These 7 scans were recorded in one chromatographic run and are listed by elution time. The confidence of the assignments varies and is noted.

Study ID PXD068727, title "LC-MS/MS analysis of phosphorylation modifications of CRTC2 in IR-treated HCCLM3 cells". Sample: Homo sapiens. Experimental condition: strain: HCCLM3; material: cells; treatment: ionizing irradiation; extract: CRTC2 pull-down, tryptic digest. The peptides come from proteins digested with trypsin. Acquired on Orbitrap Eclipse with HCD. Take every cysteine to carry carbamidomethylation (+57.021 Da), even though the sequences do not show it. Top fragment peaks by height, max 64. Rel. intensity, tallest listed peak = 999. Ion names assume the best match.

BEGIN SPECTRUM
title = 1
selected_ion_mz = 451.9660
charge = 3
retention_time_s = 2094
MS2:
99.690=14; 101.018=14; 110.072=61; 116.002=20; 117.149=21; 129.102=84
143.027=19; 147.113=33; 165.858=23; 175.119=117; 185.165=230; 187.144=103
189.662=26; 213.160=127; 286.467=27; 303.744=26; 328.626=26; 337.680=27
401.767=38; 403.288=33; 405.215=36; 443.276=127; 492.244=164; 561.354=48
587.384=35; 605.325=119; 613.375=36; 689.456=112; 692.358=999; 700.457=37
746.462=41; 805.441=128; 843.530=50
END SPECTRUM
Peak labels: -
Putative peptide: unidentified

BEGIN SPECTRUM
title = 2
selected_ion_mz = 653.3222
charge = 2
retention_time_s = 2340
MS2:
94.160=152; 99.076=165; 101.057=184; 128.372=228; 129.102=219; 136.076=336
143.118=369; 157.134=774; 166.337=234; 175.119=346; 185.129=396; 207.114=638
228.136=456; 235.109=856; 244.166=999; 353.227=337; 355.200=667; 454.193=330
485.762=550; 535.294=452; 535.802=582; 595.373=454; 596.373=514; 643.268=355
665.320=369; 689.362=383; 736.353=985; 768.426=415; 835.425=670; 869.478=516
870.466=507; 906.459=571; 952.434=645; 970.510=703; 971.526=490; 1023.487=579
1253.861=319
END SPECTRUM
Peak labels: 244.166 y2, 665.320 y5, 736.353 y6, 835.425 y7, 906.459 y8, 129.102 y1-H2O, 355.200 y3-H2O, 454.193 b5-NH3, 136.076 immonium Y
Putative peptide: GDVQAVAYEEPK
Posterior probability: 0.90

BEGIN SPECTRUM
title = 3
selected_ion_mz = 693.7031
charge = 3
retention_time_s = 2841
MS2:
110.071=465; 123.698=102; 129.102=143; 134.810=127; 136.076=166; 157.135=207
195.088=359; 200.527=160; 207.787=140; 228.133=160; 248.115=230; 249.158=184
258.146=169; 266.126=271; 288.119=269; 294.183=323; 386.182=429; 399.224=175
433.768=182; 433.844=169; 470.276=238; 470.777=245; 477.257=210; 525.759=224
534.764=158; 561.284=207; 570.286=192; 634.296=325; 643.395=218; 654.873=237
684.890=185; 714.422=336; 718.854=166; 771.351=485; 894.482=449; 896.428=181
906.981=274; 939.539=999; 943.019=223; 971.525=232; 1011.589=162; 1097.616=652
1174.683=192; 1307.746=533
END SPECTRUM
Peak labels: -
Putative peptide: none found
A peptide near this m/z would explain some peaks: HGAPSPSHPISAPQAAAAAALR (3+, m/z 693.37): 195.088 b2, 266.126 b3, 634.296 b7, 714.422 y8, 771.351 b8, 939.539 y10, 1307.746 y14

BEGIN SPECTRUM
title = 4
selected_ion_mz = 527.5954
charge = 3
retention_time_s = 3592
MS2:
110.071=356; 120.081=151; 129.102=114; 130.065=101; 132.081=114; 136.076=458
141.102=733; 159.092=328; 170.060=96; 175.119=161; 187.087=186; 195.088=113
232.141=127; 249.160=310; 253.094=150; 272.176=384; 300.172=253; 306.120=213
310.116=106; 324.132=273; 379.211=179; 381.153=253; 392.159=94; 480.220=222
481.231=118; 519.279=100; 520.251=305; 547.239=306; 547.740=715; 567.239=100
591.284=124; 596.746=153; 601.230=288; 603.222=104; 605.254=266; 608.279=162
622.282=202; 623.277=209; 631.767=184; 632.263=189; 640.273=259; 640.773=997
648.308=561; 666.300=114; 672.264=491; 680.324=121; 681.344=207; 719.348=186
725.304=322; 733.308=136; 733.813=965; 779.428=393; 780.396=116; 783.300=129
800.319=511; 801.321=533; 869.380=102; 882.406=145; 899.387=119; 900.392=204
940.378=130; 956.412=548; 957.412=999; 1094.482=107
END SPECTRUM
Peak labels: -
Putative peptide: unidentified

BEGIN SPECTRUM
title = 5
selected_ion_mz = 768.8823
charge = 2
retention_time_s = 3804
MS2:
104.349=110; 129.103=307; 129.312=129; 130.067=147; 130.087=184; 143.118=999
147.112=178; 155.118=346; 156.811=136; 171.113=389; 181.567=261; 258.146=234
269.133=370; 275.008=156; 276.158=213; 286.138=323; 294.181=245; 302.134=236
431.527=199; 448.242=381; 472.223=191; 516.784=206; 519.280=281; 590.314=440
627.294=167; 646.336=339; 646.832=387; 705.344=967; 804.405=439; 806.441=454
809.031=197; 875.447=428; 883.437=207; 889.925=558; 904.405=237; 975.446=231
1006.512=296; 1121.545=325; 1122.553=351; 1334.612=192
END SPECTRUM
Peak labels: -
Putative peptide: no peptide assigned

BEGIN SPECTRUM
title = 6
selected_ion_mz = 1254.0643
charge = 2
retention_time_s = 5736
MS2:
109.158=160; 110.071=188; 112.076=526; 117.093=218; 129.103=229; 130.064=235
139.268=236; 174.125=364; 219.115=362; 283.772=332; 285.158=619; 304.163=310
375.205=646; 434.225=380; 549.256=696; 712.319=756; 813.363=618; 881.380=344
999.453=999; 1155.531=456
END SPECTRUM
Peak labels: -
Putative peptide: none found

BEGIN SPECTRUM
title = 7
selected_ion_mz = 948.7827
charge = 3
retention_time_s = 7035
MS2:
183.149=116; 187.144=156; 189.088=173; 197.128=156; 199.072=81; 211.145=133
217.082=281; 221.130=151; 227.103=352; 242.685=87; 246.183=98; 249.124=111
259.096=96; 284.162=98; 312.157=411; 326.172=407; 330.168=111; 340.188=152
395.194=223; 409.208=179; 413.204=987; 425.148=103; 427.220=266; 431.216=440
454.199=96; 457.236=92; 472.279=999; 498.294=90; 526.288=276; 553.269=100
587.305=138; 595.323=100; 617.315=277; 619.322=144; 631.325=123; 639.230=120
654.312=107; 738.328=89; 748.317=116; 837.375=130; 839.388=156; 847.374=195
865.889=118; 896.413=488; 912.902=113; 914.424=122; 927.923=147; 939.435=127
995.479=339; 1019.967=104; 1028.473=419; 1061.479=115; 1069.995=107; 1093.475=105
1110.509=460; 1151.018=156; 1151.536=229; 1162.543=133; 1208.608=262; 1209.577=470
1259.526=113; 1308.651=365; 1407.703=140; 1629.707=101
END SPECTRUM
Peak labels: -
Putative peptide: no peptide assigned